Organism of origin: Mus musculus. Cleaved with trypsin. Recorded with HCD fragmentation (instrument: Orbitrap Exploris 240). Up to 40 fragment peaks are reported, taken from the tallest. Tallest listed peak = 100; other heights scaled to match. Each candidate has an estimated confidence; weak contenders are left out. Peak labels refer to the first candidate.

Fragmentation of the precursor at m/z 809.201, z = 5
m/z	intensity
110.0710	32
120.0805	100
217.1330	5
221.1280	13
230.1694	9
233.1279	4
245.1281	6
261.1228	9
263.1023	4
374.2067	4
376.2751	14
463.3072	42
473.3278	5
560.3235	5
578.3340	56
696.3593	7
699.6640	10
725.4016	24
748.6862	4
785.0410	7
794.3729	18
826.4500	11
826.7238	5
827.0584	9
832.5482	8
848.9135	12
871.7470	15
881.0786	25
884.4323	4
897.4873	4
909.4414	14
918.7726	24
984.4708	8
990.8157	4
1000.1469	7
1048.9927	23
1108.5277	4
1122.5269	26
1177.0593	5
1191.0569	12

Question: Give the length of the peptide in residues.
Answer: The peptide is 28 residues long.

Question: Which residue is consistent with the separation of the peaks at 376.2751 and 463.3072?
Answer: The step is 87.0321; serine (S) has residue mass 87.0320 and matches it.

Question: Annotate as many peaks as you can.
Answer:
376.2751 y1 +K(tmt)
463.3072 y2 +S
578.3340 y3 +D
725.4016 y4 +F
826.4500 y5 +T
897.4873 y6 +A
848.9135 b10++
884.4323 b11++ +A
984.4708 b13++ +AE
1048.9927 b14++ +E
699.6640 b14+++
1122.5269 b15++ +F
748.6862 b15+++
1191.0569 b16++ +H
794.3729 b16+++
826.7238 b17+++ +P
881.0786 b18+++ +Y
918.7726 b19+++ +I
1000.1469 b21+++ +PF
560.3235 y3-H2O
217.1330 internal PF-CO
233.1279 internal PY-CO
245.1281 internal PF
261.1228 internal PY
263.1023 internal FD
374.2067 internal PYI
110.0710 immonium H
120.0805 immonium F
230.1694 whole tag
827.0584 b17+++ isotope

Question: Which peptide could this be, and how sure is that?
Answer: (tmt)-DSEHYK(tmt)AYEDAAEEFHPYIPFFATFDSK(tmt)
Reliability: 99%

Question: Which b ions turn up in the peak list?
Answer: b10, b11, b13, b14, b15, b16, b17, b18, b19 and b21.

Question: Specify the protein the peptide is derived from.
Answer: Calsequestrin-1 (Casq1, O09165), residues 190 to 217.

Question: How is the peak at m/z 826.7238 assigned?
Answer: The signal at m/z 826.7238 corresponds to b17+++, namely the first 17 residues (DSEHYKAYEDAAEEFHP), charge 3+.